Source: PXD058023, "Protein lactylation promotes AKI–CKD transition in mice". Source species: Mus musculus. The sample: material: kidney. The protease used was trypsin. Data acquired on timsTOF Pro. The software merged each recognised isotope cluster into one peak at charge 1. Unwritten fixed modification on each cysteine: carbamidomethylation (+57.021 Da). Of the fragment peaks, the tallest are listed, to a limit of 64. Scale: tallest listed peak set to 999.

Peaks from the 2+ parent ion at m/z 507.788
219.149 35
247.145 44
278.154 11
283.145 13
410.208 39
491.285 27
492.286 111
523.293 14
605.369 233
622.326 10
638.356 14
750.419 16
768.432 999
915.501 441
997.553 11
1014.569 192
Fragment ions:
768.432  y5
915.501  y6
605.369  y4
1014.569  parent
492.286  y3
247.145  b2
410.208  b3
219.149  a2
491.285  internal YLK(+86.04)
523.293  b4
638.356  internal FYLK(+86.04)
278.154  y2
622.326  internal YLK(+86.04)M
Best match: VFYLK(+86.04)MK
Reliability: 90%
Close rivals: none close
Modified residues: hydroxyisobutyrylation on K5; Calculated mass: 1013.5620 Da; Bonds covered: 5 of 6; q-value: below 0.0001; Neutral mass: 1013.561 Da; Residues whose order the peaks leave open: M6-K7